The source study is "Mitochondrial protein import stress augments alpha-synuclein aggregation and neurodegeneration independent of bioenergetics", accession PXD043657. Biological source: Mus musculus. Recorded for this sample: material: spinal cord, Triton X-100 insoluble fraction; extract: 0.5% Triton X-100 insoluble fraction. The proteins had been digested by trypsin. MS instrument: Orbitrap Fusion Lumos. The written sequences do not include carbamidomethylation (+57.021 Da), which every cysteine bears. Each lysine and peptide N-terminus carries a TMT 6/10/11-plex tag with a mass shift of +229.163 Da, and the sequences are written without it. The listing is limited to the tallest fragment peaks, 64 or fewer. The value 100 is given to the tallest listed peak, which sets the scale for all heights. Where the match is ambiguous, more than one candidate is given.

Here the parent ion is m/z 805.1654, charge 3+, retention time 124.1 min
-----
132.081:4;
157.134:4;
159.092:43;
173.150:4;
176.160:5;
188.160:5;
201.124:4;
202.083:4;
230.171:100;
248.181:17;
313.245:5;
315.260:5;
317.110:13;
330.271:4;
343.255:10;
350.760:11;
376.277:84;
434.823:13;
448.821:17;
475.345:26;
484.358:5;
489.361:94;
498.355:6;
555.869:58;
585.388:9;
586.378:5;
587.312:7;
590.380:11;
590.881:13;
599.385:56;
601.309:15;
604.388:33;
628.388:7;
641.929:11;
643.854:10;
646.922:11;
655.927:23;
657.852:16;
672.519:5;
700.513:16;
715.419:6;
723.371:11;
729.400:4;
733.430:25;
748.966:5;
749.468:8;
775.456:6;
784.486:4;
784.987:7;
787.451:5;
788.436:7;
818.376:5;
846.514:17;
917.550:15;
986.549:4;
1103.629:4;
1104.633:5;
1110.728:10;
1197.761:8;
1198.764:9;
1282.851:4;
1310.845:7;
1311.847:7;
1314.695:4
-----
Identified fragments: {"immonium W": 159.092, "int SL": 201.124, "whole tag": 230.171, "a1": 315.260, "b1": 343.255, "b2++": 350.760, "y1": 376.277, "b4++": 448.821, "y2": 475.345, "b5++": 498.355, "b6++": 555.869, "y3-H2O": 586.378, "b7-H2O++": 590.380, "b7-H2O++ isotope": 590.881, "b7++": 599.385, "y3": 604.388, "b8-H2O++": 646.922, "b8++": 655.927, "a2": 672.519, "b2": 700.513, "y4-H2O": 715.419, "y4": 733.430, "b9++": 748.966, "b9++ isotope": 749.468, "b10++": 784.486, "b10++ isotope": 784.987, "y5": 846.514, "y6": 917.550, "y7": 1103.629, "y7 isotope": 1104.633, "b6": 1110.728, "b7": 1197.761, "b7 isotope": 1198.764, "a8": 1282.851, "b8": 1310.845, "b8 isotope": 1311.847}
Interpretation: IKPVVDSLWALEEVK - high
Error: +5.9 ppm | Matched intensity: 70% | Bonds covered: 13 of 14 | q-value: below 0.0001 | Observed mass: 2412.474 Da | Order taken from the database: P3-V4